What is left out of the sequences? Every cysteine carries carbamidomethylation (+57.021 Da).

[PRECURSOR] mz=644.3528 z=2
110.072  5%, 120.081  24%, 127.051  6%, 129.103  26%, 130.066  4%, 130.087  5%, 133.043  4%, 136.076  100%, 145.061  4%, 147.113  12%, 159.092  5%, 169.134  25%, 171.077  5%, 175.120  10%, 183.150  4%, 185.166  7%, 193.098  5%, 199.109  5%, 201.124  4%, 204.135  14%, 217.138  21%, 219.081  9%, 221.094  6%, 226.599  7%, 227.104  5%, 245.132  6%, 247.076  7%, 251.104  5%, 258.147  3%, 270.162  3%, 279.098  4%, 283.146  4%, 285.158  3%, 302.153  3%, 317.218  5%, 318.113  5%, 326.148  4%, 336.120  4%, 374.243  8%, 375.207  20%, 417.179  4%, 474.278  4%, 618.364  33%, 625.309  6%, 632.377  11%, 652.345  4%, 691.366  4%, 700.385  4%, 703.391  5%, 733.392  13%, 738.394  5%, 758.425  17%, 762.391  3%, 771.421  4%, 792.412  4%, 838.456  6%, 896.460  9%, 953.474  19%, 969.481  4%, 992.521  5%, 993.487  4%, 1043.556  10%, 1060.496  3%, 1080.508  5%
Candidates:
1. LMGDLGQVVPMK (strong, 90%)
Molecular formula: C56H98N14O16S2
Theoretical neutral mass: 1286.6727 Da
Mass error: +14.3 ppm
Matched intensity: 24%
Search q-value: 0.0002
Protein: NADH dehydrogenase [ubiquinone] 1 alpha subcomplex subunit 9, mitochondrial (At2g20360, Q9SK66)
Position in protein: 111-122
Neutral mass: 1286.691 Da
Order taken from the database: L1-M2, G6-V8, P10-M11
Fragment ions:
m/z 129.103: y(1)-H2O
m/z 217.138: a(2)
m/z 375.207: y(3)
m/z 758.425: y(7)
m/z 147.113: y(1)
m/z 1043.556: y(10)
m/z 896.460: b(9)-NH3
m/z 245.132: b(2)
m/z 130.087: y(1)-NH3
m/z 992.521: b(10)-H2O
m/z 417.179: b(4)
m/z 474.278: y(4)
m/z 302.153: b(3)
Apparently also in the isolation window: TSHLWILSGGSCGSSLIR (3+), giving y(1) 175.120, b(3) 326.148, b(5) 625.309, y(6) 632.377, b(6) 738.394, y(11) 1080.508

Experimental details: Organism of origin: Arabidopsis thaliana. Experimental condition: strain: Col-0; genotype: wild type; treatment: 15N metabolic labelling. Proteolytic enzyme: trypsin. Fragmentation by HCD; spectra measured on Orbitrap Exploris 240.